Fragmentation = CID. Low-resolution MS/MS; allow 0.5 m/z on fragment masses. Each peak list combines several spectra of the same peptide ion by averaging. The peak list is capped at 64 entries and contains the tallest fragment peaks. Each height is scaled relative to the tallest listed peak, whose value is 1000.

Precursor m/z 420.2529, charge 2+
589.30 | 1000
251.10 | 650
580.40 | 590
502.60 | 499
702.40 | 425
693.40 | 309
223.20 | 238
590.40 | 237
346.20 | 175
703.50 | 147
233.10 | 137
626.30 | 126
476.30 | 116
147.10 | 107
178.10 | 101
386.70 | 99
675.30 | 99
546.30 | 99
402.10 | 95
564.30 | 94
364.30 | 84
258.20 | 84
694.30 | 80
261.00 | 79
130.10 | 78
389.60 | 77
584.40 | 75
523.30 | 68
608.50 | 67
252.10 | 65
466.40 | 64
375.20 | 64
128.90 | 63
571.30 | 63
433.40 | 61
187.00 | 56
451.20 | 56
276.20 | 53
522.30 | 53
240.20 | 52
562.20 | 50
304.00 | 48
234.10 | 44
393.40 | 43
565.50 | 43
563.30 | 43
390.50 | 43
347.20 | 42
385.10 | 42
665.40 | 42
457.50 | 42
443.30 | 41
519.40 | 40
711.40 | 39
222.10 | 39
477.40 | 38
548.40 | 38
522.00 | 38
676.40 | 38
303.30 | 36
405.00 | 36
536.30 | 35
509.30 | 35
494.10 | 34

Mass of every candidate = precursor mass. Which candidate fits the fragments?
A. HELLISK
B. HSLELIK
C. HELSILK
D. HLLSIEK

Choice D (HLLSIEK).

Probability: 0.99
Annotated peaks:
130.10  y1-NH3
147.10  y1
223.20  a2
233.10  b2-H2O
251.10  b2
258.20  y2-H2O
276.20  y2
346.20  b3-H2O
364.30  b3
451.20  b4
476.30  y4
477.40  y4 iso1
536.30  a5
546.30  b5-H2O
564.30  b5
571.30  y5-H2O
589.30  y5
590.40  y5 iso1
665.40  a6
675.30  b6-H2O
676.40  b6-H2O iso1
693.40  b6
694.30  b6 iso1
702.40  y6
703.50  y6 iso1